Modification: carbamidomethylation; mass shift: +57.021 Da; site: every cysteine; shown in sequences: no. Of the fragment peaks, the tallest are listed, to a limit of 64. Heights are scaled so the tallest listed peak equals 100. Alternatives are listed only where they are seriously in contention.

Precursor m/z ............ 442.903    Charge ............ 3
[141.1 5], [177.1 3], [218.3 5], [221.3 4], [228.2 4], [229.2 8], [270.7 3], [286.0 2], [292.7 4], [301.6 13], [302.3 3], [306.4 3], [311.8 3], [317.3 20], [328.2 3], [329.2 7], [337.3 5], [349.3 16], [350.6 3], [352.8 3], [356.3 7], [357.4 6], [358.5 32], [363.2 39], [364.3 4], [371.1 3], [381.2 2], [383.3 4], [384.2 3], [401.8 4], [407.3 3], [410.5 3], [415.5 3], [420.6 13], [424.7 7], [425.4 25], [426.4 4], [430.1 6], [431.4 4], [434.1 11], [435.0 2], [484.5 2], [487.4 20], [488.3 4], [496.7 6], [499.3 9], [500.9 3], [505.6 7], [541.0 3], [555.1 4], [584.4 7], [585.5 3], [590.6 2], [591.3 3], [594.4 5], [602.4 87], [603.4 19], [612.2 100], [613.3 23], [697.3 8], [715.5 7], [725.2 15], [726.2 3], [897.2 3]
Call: YYN[+0.9840]GLIDGLVAK
Certainty: fairly high
Elemental formula: C62H95N13O19; Theoretical neutral mass: 1325.6867 Da; Intensity explained: 64%; Bond coverage: 7 of 11; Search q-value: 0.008; Precursor neutral mass: 1325.687 Da
Annotated peaks: y2 = 218.3, y6(2+) = 301.6, y3 = 317.3, y7-H2O(2+) = 349.3, y7(2+) = 358.5, b6(2+) = 363.2, b7(2+) = 420.6, y5 = 487.4, y5 13C = 488.3, b4 = 499.3, y10(2+) = 500.9, b5-H2O = 594.4, y6 = 602.4, y6 13C = 603.4, b5 = 612.2, b5 13C = 613.3, y7 = 715.5

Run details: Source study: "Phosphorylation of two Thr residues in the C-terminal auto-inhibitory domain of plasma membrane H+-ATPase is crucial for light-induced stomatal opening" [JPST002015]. Sample from Arabidopsis thaliana. Conditions of this sample: material: guard cell protoplasts; extract: phosphopeptides (HAMMOC enrichment). The protein sample was treated with trypsin for digestion. The peptides were measured on LTQ Orbitrap. The fragment scans are low resolution (about ±0.5 m/z).